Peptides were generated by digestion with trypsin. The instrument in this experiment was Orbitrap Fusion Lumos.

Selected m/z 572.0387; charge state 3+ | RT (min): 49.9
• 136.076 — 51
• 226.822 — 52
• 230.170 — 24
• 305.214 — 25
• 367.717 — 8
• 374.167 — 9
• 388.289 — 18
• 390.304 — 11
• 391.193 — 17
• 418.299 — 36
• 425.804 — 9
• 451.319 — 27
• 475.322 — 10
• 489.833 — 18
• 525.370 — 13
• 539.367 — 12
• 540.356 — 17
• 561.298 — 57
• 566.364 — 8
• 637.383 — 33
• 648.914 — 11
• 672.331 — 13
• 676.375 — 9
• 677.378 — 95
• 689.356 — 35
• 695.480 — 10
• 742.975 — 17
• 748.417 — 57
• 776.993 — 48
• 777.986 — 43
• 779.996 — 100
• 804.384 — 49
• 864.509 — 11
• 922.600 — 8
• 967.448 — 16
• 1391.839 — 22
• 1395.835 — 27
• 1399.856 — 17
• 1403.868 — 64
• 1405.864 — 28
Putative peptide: (tmtpro)-LK(tmtpro)QVGEK(tmtpro)
Probability correct: 80%
Competing matches: nothing close
Fragment assignments: 418.299 b1 | 637.383 y3 | 451.319 y1 | 305.214 whole tag | 489.833 b3++ | 539.367 b4++ | 648.914 y6++ | 390.304 a1 | 864.509 y5 | 425.804 b2++ | 566.364 precursor-NH3+++